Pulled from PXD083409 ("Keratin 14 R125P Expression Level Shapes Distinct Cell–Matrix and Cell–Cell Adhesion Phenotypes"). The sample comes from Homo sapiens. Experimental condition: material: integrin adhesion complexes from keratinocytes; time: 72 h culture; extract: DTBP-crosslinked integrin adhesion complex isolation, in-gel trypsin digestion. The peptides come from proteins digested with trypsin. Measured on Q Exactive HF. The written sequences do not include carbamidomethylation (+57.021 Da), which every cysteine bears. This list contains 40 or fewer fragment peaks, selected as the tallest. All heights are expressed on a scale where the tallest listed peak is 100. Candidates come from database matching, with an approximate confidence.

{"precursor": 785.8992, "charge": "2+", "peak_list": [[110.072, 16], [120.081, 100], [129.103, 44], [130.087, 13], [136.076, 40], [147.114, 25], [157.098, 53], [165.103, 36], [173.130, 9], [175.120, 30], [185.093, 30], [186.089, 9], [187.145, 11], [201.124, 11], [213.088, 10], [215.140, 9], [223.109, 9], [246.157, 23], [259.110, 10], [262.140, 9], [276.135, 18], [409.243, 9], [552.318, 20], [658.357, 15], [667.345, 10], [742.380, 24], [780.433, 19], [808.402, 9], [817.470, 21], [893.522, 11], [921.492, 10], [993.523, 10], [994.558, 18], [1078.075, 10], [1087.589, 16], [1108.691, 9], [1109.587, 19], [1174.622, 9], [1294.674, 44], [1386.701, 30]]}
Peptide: SPPDSPTDALMQLAK [very likely, 90%]
Formula: C67H111N17O24S; Calculated mass: 1569.7709 Da; Matched intensity: 31%; Bonds covered: 5 of 14; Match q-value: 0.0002; Neutral mass: 1569.784 Da
What each peak is: y1-H2O (129.103); y1-NH3 (130.087); y1 (147.114); a2 (157.098); b2 (185.093); y2-NH3 (201.124); y14^2 (742.380); y10 (1087.589); y11 (1174.622); y13 (1386.701)